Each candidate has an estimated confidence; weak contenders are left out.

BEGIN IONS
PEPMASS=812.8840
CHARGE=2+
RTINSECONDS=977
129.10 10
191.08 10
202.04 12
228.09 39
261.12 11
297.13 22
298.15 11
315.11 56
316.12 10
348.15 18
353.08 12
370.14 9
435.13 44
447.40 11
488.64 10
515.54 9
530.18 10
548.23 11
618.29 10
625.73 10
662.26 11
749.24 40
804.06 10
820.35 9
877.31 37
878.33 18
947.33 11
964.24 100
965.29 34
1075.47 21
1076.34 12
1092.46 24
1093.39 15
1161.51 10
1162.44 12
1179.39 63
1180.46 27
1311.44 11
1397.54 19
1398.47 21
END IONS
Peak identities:
129.10,y1-H2O
228.09,b2
261.12,y2
297.13,b3-H2O
315.11,b3
348.15,y3
435.13,y4
530.18,y5-H2O
548.23,y5
662.26,y6
749.24,y7
804.06,p-H2O++
820.35,y8
877.31,y9
878.33,y9 isotope
947.33,y10-NH3
964.24,y10
965.29,y10 isotope
1075.47,y11-NH3
1076.34,y11-NH3 isotope
1092.46,y11
1093.39,y11 isotope
1161.51,y12-H2O
1162.44,y12-NH3 or a12
1179.39,y12
1180.46,y12 isotope
1397.54,y14
Potential peptides:
1) LNSMSQSGASNLSSNK [high]
Modifications: none
Theoretical neutral mass: 1623.7522 Da
Matched intensity: 82%
Bonds covered: 13 of 15
Neutral mass: 1623.753 Da
Residues the ladder does not order: L1-N2, N15-K16

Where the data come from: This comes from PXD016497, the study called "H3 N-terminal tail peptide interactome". organism=Xenopus laevis. Peptides were generated by digestion with trypsin. Spectra from Orbitrap Fusion, fragmentation method HCD. Expect fragment mass errors of up to 0.5 m/z.